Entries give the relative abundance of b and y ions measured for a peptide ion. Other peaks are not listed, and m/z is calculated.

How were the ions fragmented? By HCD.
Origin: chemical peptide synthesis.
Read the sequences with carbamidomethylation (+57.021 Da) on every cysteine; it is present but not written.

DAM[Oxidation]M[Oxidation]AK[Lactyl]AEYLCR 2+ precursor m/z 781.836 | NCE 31
[175.12, 100] "y1+"
[187.07, 50] "b2+"
[334.11, 26] "b3+"
[481.14, 4] "b4+"
[541.77, 4] "y8++"
[552.18, 16] "b5+"
[688.80, 6] "y10++"
[752.30, 7] "b6+"
[811.38, 16] "y6+"
[1115.44, 2] "b9+"

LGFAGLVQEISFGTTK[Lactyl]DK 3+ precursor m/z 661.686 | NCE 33
[147.11, 8] "y1+"
[171.11, 8] "b2+"
[262.14, 13] "y2+"
[318.18, 15] "b3+"
[389.22, 9] "b4+"
[434.72, 4] "y7++"
[446.24, 20] "b5+"
[462.26, 27] "y3+"
[559.32, 27] "b6+"
[563.30, 29] "y4+"
[658.39, 15] "b7+"
[664.35, 24] "y5+"
[721.37, 100] "y6+"
[786.45, 14] "b8+"
[868.44, 46] "y7+"
[915.49, 28] "b9+"
[955.47, 94] "y8+"
[1028.58, 3] "b10+"
[1068.56, 15] "y9+"
[1197.60, 11] "y10+"
[1325.66, 3] "y11+"

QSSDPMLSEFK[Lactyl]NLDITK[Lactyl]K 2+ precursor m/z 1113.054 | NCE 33
[147.11, 23] "y1+"
[216.10, 29] "b2+"
[303.13, 16] "b3+"
[347.23, 67] "y2+"
[418.16, 30] "b4+"
[448.28, 100] "y3+"
[515.21, 11] "b5+"
[561.36, 50] "y4+"
[646.25, 19] "b6+"
[676.39, 59] "y5+"
[759.33, 20] "b7+"
[789.47, 31] "y6+"
[903.51, 62] "y7+"
[1103.63, 44] "y8+"
[1250.70, 50] "y9+"
[1379.74, 46] "y10+"
[1466.77, 93] "y11+"
[1579.86, 37] "y12+"
[1807.95, 23] "y14+"

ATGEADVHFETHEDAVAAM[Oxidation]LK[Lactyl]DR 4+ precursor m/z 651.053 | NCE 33
[173.09, 56] "b2+"
[175.12, 46] "y1+"
[290.15, 27] "y2+"
[302.18, 6] "y4++"
[359.16, 7] "b4+"
[375.69, 9] "y5++"
[411.21, 6] "y6++"
[446.73, 5] "y7++"
[490.26, 69] "y3+"
[513.88, 4] "b14+++"
[603.35, 100] "y4+"
[644.29, 8] "b7+"
[653.31, 6] "y16+++"
[712.81, 5] "b13++"
[722.35, 3] "y12++"
[748.35, 3] "y19+++"
[750.38, 44] "y5+"
[770.32, 60] "b14++"
[781.35, 7] "b8+"
[805.84, 60] "b15++"
[810.37, 13] "y21+++"
[821.42, 54] "y6+"
[855.37, 30] "b16++"
[890.89, 27] "b17++"
[892.46, 77] "y7+"
[910.93, 9] "y15++"
[926.41, 8] "b18++"
[979.46, 18] "y16++"
[991.52, 18] "y8+"
[1028.99, 4] "y17++"
[1062.56, 11] "y9+"
[1086.50, 4] "y18++"
[1177.59, 17] "y10+"
[1306.63, 11] "y11+"

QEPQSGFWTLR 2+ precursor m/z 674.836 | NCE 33
[175.12, 37] "y1+"
[258.11, 11] "b2+"
[288.20, 9] "y2+"
[389.25, 8] "y3+"
[546.29, 28] "y9++"
[575.33, 13] "y4+"
[722.40, 6] "y5+"
[779.42, 24] "y6+"
[866.45, 58] "y7+"
[994.51, 21] "y8+"
[1091.56, 100] "y9+"

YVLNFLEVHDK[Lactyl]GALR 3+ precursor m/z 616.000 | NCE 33
[175.12, 33] "y1+"
[263.14, 73] "b2+"
[288.20, 9] "y2+"
[359.24, 3] "y3+"
[416.26, 19] "y4+"
[434.74, 45] "y7++"
[484.27, 34] "y8++"
[490.27, 6] "b4+"
[548.79, 18] "y9++"
[558.30, 2] "b9++"
[605.33, 45] "y10++"
[616.38, 66] "y5+"
[678.87, 32] "y11++"
[731.40, 52] "y6+"
[735.89, 40] "y12++"
[792.43, 48] "y13++"
[841.96, 7] "y14++"
[868.46, 100] "y7+"
[967.53, 64] "y8+"
[978.53, 12] "b8+"
[1096.57, 70] "y9+"
[1209.66, 29] "y10+"
[1356.73, 13] "y11+"

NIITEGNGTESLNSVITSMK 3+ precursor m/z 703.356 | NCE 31
[147.11, 64] "y1+"
[228.13, 100] "b2+"
[278.15, 9] "y2+"
[365.19, 26] "y3+"
[442.27, 34] "b4+"
[466.23, 19] "y4+"
[579.32, 36] "y5+"
[628.33, 5] "b6+"
[678.39, 27] "y6+"
[765.42, 17] "y7+"
[769.38, 17] "y15++"
[799.39, 9] "b8+"
[879.46, 39] "y8+"
[992.54, 4] "y9+"
[997.51, 3] "y19++"
[1079.58, 11] "y10+"
[1208.62, 16] "y11+"
[1309.67, 4] "y12+"
[1366.69, 5] "y13+"
[1430.68, 3] "b14+"

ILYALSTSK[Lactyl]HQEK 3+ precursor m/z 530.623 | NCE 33
[147.11, 25] "y1+"
[227.18, 43] "b2+"
[276.16, 5] "y2+"
[371.20, 6] "y5++"
[404.21, 10] "y3+"
[414.71, 4] "y6++"
[465.24, 8] "y7++"
[508.75, 50] "y8++"
[541.27, 28] "y4+"
[565.30, 46] "y9++"
[600.81, 26] "y10++"
[682.35, 28] "y11++"
[738.89, 6] "y12++"
[741.39, 10] "y5+"
[828.42, 41] "y6+"
[929.47, 45] "y7+"
[1016.50, 100] "y8+"
[1129.58, 34] "y9+"
[1200.62, 21] "y10+"